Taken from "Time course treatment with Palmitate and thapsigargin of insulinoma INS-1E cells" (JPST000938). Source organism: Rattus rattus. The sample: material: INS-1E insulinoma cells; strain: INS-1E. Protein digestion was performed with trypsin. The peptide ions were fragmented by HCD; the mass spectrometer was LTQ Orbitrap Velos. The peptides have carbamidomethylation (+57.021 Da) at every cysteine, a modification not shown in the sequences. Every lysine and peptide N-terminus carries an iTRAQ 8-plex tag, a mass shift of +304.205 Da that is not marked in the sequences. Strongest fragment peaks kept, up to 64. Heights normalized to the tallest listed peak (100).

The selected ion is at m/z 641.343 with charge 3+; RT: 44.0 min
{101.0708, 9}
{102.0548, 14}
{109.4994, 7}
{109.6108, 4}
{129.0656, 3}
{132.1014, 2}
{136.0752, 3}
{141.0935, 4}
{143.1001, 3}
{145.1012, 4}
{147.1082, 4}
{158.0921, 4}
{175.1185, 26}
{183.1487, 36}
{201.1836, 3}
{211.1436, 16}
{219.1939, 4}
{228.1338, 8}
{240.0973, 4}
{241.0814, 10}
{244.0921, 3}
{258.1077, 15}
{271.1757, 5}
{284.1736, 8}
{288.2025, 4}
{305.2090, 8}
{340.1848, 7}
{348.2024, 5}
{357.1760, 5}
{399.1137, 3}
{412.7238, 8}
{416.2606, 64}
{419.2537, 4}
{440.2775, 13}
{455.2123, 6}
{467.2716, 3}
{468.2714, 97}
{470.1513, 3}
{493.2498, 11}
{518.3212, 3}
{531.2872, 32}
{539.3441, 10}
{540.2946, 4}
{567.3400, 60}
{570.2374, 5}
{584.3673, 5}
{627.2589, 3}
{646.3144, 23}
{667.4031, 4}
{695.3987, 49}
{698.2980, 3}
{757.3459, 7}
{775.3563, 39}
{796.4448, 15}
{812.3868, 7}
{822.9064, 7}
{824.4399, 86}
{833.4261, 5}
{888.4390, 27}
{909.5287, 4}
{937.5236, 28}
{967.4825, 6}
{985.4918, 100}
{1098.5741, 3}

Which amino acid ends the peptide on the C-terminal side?
Residue: arginine (R).

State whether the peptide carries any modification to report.
No, nothing to report.

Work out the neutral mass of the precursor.
By the relation M = (m/z − 1.00728) × 3, M is 1921.007 Da.

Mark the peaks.
y9 985.4918, b1 468.2714, b4 824.4399, y4 416.2606, b2 567.3400, b3 695.3987, y7 775.3563, internal LP-CO 183.1487, y5 531.2872, b5 937.5236, y8 888.4390, y1 175.1185, y6 646.3144, internal LP 211.1436, internal QE 258.1077, a4 796.4448, immonium E 102.0548, a1 440.2775, y9²⁺ 493.2498, a2 539.3441, immonium Q 101.0708, internal VQ 228.1338, cleaved tag 305.2090, internal ELP 340.1848, y7-H2O 757.3459, y9-H2O 967.4825, internal PLED 455.2123, internal VQE 357.1760, y2-NH3 271.1757, internal PLEDD 570.2374, a3 667.4031, internal QE-H2O 240.0973, y2 288.2025, a5 909.5287, y1-NH3 158.0921, y10 1098.5741, immonium Y 136.0752, internal GA 129.0656, internal DGA 244.0921, internal PLEDDG 627.2589

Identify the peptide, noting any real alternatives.
1. YVQELPLEDDGALR, probability 99%